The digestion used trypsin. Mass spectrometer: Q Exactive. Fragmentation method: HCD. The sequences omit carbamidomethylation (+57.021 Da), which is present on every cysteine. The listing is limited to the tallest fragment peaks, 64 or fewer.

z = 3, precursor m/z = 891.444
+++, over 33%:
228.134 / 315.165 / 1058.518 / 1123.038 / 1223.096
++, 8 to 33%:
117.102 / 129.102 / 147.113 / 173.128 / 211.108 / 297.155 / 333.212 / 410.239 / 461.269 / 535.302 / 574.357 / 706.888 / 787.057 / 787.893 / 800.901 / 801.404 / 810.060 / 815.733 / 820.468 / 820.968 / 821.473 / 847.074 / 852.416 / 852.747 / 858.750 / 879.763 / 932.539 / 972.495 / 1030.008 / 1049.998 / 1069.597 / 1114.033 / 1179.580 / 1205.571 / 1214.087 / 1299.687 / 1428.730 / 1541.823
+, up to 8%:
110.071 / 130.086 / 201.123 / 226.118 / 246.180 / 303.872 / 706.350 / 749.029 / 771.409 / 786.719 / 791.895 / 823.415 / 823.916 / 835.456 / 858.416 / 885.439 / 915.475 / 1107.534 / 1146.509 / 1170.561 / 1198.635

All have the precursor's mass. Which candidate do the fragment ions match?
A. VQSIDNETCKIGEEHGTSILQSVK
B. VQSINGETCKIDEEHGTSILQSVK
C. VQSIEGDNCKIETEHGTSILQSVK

Select C (VQSIEGDNCKIETEHGTSILQSVK). The b and y ions that match come to 17 for A, 17 for B and 24 for C.

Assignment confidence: 0.99
Fragment assignments:
147.113  y1
246.180  y2
333.212  y3
461.269  y4
574.357  y5
932.539  y9
1069.597  y10
535.302  y10 2+
1198.635  y11
1299.687  y12
1428.730  y13
1541.823  y14
771.409  y14 2+
835.456  y15 2+
915.475  y16 2+
972.495  y17 2+
1030.008  y18 2+
1058.518  y19 2+
1123.038  y20 2+
1179.580  y21 2+
786.719  y21 3+
1223.096  y22 2+
815.733  y22 3+
858.416  y23 3+
228.134  b2
315.165  b3
1170.561  b21 2+
129.102  y1-H2O
130.086  y1-NH3
706.350  y13-NH3 2+
1114.033  y20-H2O 2+
211.108  b2-NH3
297.155  b3-H2O
410.239  b4-H2O
885.439  p-H2O 3+
173.128  int. SI-CO
201.123  int. SI
110.071  imm. H
787.057  y21 3+ 13C
858.750  y23 3+ 13C